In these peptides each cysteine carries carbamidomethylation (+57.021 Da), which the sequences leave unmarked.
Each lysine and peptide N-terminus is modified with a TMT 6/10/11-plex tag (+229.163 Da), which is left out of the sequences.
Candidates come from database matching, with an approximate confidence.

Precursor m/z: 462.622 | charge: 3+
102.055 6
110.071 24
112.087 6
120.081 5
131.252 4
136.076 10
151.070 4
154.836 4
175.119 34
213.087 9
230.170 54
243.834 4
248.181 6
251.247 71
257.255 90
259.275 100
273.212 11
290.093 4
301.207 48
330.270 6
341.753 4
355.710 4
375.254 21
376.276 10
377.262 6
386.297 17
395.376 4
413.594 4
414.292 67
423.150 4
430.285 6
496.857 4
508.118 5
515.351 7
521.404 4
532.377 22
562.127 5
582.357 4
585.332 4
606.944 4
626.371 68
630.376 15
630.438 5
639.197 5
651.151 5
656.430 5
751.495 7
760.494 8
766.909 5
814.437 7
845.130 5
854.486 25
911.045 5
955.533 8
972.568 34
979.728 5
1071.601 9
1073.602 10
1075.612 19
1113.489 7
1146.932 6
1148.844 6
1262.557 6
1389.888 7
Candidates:
1. AIPDIDKR, confident
Chemical formula: C56[13C]8H110N14[15N]2O17
Calculated monoisotopic mass: 1384.8444 Da
Explained intensity: 43%
Cleavages seen: 5 of 7
Observed mass: 1384.844 Da
Labelled peaks:
102.055 6 ?
110.071 24 ?
112.087 6 immonium R-NH3
120.081 5 ?
131.252 4 ?
136.076 10 ?
151.070 4 ?
154.836 4 ?
175.119 34 y1
213.087 9 ?
230.170 54 whole tag
243.834 4 ?
248.181 6 ?
251.247 71 ?
257.255 90 ?
259.275 100 ?
273.212 11 a1
290.093 4 ?
301.207 48 b1
330.270 6 ?
341.753 4 ?
355.710 4 ?
375.254 21 ?
376.276 10 ?
377.262 6 ?
386.297 17 a2
395.376 4 ?
413.594 4 ?
414.292 67 b2
423.150 4 ?
430.285 6 ?
496.857 4 ?
508.118 5 ?
515.351 7 y2-NH3
521.404 4 ?
532.377 22 y2
562.127 5 ?
582.357 4 ?
585.332 4 ?
606.944 4 ?
626.371 68 b4
630.376 15 y3-NH3
630.438 5 ?
639.197 5 ?
651.151 5 ?
656.430 5 ?
751.495 7 ?
760.494 8 y4
766.909 5 ?
814.437 7 ?
845.130 5 ?
854.486 25 b6
911.045 5 ?
955.533 8 y6-NH3
972.568 34 y6
979.728 5 ?
1071.601 9 ?
1073.602 10 ?
1075.612 19 ?
1113.489 7 ?
1146.932 6 ?
1148.844 6 ?
1262.557 6 ?
1389.888 7 ?

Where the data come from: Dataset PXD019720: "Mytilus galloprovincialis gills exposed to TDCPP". The sample material stems from Mytilus galloprovincialis. Sample conditions: run type: fraction series; material: gills; mixed conditions: control, solvent control (acetone) and TDCPP 10 µg/L at 7 and 28 days; extract: high pH reversed-phase peptide fraction; fraction: fraction 5. Digest: trypsin. MS instrument: LTQ Orbitrap Elite.